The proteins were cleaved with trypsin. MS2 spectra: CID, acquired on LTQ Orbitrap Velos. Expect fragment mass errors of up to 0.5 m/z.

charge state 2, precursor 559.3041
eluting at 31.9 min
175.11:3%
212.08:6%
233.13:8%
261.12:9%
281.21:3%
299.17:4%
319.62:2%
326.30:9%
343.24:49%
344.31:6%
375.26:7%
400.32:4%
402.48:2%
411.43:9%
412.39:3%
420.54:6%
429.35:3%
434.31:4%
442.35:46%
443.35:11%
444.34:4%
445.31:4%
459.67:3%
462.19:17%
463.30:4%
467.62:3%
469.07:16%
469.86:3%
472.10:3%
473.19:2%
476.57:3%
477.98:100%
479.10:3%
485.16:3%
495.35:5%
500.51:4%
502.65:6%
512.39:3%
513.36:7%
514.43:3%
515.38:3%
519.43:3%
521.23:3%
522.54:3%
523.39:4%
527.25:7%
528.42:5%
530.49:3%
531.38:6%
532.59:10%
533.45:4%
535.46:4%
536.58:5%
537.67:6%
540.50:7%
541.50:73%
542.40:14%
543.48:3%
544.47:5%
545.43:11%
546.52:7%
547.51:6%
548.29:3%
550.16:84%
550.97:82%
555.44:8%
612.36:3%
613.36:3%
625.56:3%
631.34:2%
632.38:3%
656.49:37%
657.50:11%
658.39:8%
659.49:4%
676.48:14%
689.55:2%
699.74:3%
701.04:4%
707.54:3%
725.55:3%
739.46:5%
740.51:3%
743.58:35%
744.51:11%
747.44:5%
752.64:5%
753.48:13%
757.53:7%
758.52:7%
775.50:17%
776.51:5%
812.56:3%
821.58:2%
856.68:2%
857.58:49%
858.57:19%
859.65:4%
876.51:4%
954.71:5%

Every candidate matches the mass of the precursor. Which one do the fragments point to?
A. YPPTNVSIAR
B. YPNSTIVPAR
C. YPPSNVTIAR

Chosen: B (YPNSTIVPAR).

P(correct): 0.99
Fragment annotation: 175.11: y(1)+ +R; 343.24: y(3)+ +PA; 442.35: y(4)+ +V; 555.44: y(5)+ +I; 656.49: y(6)+ +T; 743.58: y(7)+ +S; 857.58: y(8)+ +N; 954.71: y(9)+ +P; 477.98: y(9)++; 261.12: b(2)+ +YP; 375.26: b(3)+ +N; 462.19: b(4)+ +S; 676.48: b(6)+ +TI; 775.50: b(7)+ +V; 326.30: y(3)-NH3+; 469.07: y(9)-H2O++; 445.31: b(4)-NH3+; 545.43: b(5)-H2O+; 757.53: b(7)-H2O+; 434.31: a(4)+; 550.16: precursor-H2O++; 443.35: y(4)+ iso1; 463.30: b(4)+ iso1; 657.50: y(6)+ iso1; 744.51: y(7)+ iso1; 776.51: b(7)+ iso1; 858.57: y(8)+ iso1